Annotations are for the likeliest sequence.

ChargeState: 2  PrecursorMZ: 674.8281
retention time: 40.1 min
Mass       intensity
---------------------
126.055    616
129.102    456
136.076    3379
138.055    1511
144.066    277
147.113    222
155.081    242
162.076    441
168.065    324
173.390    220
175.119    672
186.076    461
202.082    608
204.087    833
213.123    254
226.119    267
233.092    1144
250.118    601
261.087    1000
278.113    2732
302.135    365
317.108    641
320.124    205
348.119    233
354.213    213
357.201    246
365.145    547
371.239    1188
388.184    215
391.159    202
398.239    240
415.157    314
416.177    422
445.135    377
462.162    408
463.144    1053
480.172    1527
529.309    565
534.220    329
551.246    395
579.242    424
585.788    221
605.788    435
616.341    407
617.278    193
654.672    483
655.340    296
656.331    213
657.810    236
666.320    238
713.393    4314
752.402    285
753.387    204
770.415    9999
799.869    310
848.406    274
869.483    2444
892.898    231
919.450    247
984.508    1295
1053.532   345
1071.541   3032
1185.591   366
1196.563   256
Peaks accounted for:
- y1, 175.12
- y3, 371.24
- y5, 529.31
- y6, 616.34
- y7, 713.39
- y7 2+, 357.20
- y8, 770.42
- y9, 869.48
- y10, 984.51
- y11, 1071.54
- y12, 1185.59
- b2, 278.11
- b3, 365.15
- b4, 480.17
- b5, 579.24
- y3-NH3, 354.21
- y8-H2O, 752.40
- y8-NH3, 753.39
- y11-H2O, 1053.53
- b2-NH3, 261.09
- b3-NH3, 348.12
- b4-H2O, 462.16
- b4-NH3, 463.14
- a2, 250.12
- a5, 551.25
- precursor-NH3 2+, 666.32
- int GP, 155.08
- int NS, 202.08
- int SDV, 302.14
- int NSD, 317.11
- int NSDV, 416.18
- immonium Y, 136.08
Possible sequences:
1. YNSDVGPSGTPVR (99%)
PTMs: none; Molecular formula: C57H89N17O21; Calculated mass: 1347.6419 Da; Intensity explained: 77%; Backbone bonds with an ion: 10 of 12; Neutral mass: 1347.642 Da; Order not shown by the fragments: G9-T10, P11-V12

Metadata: Fecal microbes isolated by differential centrifugation; triflic acid protein extraction, reduction, alkylation, trypsin digestion (or FP-probe streptavidin enrichment); C18 desalting; 4 h nano C18 gradient; Orbitrap Fusion DDA, MS1 120K, MS2 30K. Sample conditions: organism: human gut microbiota; material: fecal microbes (stool). The protein sample was treated with trypsin for digestion. The measurements used Orbitrap Fusion as the mass spectrometer and HCD for fragmentation.